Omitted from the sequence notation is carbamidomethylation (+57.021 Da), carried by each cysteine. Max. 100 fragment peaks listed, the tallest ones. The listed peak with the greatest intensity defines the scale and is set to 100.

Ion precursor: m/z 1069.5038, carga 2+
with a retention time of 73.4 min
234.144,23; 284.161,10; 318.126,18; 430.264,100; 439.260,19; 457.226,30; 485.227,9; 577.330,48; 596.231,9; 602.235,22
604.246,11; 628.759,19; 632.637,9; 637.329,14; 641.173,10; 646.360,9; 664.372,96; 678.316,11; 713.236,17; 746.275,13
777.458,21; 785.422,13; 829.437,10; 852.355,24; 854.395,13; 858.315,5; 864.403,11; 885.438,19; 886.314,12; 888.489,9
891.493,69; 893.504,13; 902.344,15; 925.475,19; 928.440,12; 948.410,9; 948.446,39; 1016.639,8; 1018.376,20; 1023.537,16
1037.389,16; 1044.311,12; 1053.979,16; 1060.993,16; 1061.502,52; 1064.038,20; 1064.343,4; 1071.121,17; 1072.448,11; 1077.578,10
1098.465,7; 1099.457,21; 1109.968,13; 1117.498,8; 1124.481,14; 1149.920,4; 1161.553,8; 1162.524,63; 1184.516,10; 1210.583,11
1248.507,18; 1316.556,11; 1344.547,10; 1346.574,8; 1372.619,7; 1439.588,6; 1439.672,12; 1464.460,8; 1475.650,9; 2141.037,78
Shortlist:
* IEVDEDDNSVMNISFPVSK (confidence 90%)
Modified residues: none | Elemental formula: C91H144N22O35S | Precursor mass error: +2.1 ppm | Intensity explained: 37% | Order not shown by the fragments: I1-E2, V3-D4, E5-M11, P16-V17, S18-K19
Fragment assignments:
234.14 y2
284.16 internal PVS
430.26 y4
457.23 b4
577.33 y5
646.36 y6-H2O
664.37 y6
777.46 y7
891.49 y8
948.45 y17 2+
1060.99 prec-NH3 2+
1098.47 b10-H2O
1099.46 b10-NH3
1344.55 b12-NH3

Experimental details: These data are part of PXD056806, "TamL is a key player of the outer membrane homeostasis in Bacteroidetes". Derived from Flavobacterium johnsoniae. The sample: medium: CYE medium. For digestion, trypsin was used. Note that the instrument was timsTOF Pro.